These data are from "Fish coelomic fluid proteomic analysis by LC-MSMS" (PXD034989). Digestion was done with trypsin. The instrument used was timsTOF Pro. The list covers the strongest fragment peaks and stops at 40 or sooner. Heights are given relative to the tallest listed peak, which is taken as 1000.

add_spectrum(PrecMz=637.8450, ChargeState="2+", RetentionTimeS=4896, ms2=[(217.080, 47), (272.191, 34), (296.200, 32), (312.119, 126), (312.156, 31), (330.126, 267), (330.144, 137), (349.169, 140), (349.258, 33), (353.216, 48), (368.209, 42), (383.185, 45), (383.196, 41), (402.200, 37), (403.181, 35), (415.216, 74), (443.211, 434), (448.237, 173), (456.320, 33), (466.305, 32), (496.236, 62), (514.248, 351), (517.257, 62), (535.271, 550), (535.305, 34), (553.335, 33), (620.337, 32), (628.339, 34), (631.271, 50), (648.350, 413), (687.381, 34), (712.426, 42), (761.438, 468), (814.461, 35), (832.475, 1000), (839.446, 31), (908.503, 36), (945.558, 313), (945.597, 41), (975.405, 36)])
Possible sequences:
1. (ac)-ASELALLSVSDK [0.50]
2. (ac)-ASEIALLSVSDK [0.50]
The sequence fits with Ile and with Leu.
Measured neutral mass: 1273.675 Da
Fragment ions (first sequence):
ion	m/z
SE internal	217.080
b3-H2O	312.119
b3	330.126
y3	349.169
a4	415.216
b4	443.211
y4	448.237
b5-H2O	496.236
b5	514.248
y5-H2O	517.257
y5	535.271
y6	648.350
y7	761.438
y8-H2O	814.461
y8	832.475
b9-H2O	908.503
y9	945.558